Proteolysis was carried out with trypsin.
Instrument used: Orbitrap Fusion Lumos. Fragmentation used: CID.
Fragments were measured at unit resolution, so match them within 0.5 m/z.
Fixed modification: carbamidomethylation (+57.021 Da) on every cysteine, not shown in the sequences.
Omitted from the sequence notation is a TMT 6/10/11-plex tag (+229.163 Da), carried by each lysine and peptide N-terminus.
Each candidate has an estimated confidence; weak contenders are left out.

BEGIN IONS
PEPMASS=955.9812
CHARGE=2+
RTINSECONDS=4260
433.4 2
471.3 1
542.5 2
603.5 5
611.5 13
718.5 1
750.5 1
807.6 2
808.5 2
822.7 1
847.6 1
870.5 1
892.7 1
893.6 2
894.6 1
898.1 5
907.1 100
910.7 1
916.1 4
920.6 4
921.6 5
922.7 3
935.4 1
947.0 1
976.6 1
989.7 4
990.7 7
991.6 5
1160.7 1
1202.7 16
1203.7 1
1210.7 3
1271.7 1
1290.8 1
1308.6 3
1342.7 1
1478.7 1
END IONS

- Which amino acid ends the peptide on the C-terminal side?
  The residue is lysine (K).

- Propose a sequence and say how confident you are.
  AGLAS(+79.97)PEEEDAVGK
ID confidence: near certain

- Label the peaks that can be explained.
  y(2) at 433.4 | y(4) at 603.5 | y(5) at 718.5 | y(6) at 847.6 | y(9) at 1202.7 | b(10) at 1308.6 | b(12) at 1478.7 | y(10)-H3PO4 at 1271.7 | y(11)-H3PO4 at 1342.7 | b(5)-H3PO4 at 611.5 | b(10)-H3PO4 at 1210.7 | parent-H3PO4++ at 907.1 | y(9) isotope at 1203.7